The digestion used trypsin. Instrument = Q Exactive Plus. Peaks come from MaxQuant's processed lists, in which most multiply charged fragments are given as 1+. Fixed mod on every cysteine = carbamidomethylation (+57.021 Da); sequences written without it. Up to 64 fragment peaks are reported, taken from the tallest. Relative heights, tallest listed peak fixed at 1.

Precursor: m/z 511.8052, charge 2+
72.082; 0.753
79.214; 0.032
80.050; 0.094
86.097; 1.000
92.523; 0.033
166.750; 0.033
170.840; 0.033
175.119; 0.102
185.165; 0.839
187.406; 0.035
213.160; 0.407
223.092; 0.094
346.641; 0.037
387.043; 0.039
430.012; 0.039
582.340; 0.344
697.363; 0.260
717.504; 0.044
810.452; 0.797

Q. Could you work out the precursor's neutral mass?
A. 1021.596 Da, obtained as 2 × (m/z − 1.00728).

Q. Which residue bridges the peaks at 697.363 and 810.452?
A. They sit 113.089 apart, and that matches leucine or isoleucine (L/I) (residue mass 113.084).

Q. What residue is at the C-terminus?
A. Arginine [R].

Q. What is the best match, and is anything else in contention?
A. VLLDFFIR
Reliability: 99%

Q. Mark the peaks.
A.
175.12,y1 +R
582.34,y4 +FFI
697.36,y5 +D
810.45,y6 +L
213.16,b2 +VL
185.17,a2
72.08,immonium V
86.10,immonium L/I

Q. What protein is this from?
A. DUF190 domain-containing protein (NVIE_010710, A0A060HID7), residues 27 to 34.